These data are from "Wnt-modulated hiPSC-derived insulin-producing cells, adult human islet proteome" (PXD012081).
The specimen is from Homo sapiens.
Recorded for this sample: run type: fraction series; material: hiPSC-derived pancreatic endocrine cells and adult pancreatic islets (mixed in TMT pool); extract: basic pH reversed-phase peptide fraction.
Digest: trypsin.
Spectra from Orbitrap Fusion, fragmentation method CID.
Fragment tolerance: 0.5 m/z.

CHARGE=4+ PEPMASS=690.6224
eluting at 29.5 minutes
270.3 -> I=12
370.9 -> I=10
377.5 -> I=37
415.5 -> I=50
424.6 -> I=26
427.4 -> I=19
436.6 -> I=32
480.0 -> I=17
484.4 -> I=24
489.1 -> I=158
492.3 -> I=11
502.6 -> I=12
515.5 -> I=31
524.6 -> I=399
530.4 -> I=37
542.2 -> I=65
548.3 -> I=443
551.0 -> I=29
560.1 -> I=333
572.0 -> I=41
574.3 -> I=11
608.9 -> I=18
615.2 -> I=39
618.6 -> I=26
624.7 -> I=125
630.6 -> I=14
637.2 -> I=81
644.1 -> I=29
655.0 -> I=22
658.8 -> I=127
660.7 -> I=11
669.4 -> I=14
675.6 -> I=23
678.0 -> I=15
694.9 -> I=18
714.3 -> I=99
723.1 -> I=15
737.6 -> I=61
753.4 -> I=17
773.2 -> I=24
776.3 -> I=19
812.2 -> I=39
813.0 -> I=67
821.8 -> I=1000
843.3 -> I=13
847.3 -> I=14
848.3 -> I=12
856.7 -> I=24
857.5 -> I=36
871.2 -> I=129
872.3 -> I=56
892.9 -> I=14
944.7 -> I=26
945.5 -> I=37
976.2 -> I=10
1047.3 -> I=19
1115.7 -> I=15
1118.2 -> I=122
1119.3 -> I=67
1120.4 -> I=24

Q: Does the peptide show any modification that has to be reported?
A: Yes (a TMT 6/10/11-plex tag on the N-terminus, a TMT 6/10/11-plex tag on K16 and a TMT 6/10/11-plex tag on K22).

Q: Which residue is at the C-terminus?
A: Lysine, written K.

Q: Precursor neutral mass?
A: The expression (m/z − 1.00728) × 4 evaluates to 2758.460 Da.

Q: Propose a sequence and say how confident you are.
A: [TMT6plex]-GEGTTTAEAAPATGSK[TMT6plex]PDEPGK[TMT6plex] [firm]

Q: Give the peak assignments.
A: y12(2+) (821.8), y12(3+) (548.3), b9(2+) (524.6), b10(2+) (560.1), b8(2+) (489.1), y6 (871.2), b10 (1118.2), b14-H2O(2+) or b14-NH3(2+) (714.3), b10 isotope (1119.3), y6 isotope (872.3), y13(2+) (856.7)

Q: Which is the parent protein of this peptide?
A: Neuromodulin (GAP43, P17677), residues 82 to 103.

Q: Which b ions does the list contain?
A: b8, b9 and b10.